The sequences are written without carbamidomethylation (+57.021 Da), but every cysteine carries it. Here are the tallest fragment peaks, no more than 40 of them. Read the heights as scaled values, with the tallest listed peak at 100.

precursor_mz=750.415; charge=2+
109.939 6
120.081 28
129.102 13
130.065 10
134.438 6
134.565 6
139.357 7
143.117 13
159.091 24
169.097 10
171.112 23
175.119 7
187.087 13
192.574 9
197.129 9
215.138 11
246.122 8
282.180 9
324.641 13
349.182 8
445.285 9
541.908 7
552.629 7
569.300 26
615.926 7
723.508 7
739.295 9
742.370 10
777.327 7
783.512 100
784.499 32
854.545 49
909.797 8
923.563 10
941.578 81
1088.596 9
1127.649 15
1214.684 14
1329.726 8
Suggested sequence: VADSWSAPILTLAR, high
Modifications: none
Matched intensity: 59%
Protein match: RUN and FYVE domain-containing protein 1 (Rufy1, Q8BIJ7)
Measured neutral mass: 1498.815 Da
Order taken from the database: V1-A2, P8-A13
Labelled peaks: 143.117 = a2+ | 159.091 = immonium W | 169.097 = int. AP | 171.112 = b2+ | 175.119 = y1+ | 197.129 = int. LT-H2O | 215.138 = int. LT | 282.180 = int. API | 783.512 = y7+ | 854.545 = y8+ | 923.563 = y9-H2O+ | 941.578 = y9+ | 1127.649 = y10+ | 1214.684 = y11+ | 1329.726 = y12+

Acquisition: The sample analysed here came from Mus musculus. The sample: strain: Pkd1 flox/flox; Pax8rtTA; TetOCre; material: primary kidney cell culture; extract: anti-Anks3 immunoprecipitate, 75 kDa gel band. The protease used was trypsin. The mass spectrometer was Q Exactive Plus.